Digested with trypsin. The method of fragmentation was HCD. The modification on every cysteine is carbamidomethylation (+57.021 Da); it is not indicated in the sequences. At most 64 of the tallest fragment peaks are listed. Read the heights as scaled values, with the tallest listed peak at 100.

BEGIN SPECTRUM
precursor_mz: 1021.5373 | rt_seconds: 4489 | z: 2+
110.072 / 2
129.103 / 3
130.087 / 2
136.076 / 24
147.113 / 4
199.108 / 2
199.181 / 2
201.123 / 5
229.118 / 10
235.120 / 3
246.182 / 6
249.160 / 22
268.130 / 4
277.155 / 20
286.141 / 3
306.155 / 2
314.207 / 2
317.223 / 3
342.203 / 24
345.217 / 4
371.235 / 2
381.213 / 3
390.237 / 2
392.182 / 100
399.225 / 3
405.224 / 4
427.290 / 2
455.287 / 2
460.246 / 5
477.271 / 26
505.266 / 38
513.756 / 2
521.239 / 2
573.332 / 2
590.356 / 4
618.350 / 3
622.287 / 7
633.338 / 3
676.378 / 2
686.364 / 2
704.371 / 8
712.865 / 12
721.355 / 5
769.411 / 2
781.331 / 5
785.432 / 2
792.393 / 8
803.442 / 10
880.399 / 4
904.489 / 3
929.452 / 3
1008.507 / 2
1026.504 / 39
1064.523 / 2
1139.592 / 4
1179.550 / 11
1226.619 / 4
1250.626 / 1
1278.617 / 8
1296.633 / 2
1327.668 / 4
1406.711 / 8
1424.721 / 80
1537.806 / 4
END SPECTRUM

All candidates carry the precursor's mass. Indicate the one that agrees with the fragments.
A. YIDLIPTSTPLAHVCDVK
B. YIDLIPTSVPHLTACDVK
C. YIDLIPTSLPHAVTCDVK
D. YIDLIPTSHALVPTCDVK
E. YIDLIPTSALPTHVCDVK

(C)
Tally of matched b and y ions: 14 for A, 14 for B, 20 for C, 15 for D and 14 for E.

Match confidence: 99%
Fragment matches:
110.072,imm H
129.103,y1-H2O
130.087,y1-NH3
136.076,imm Y
147.113,y1
199.108,int. PT
201.123,int. SL
229.118,int. ID
235.120,int. PH
246.182,y2
249.160,a2
268.130,int. PTS-H2O
277.155,b2
286.141,int. PTS
306.155,int. PHA
342.203,int. IDL
392.182,b3
399.225,int. IPTS
405.224,int. PHAV
455.287,int. IDLI
477.271,a4
505.266,b4
513.756,y9(2+)
521.239,y4
590.356,a5
618.350,b5
622.287,y5
633.338,int. PTSLPH
712.865,y13(2+)
721.355,y6
769.411,y14(2+)
792.393,y7
929.452,y8
1026.504,y9
1139.592,y10
1226.619,y11
1327.668,y12
1406.711,y13-H2O
1424.721,y13
1537.806,y14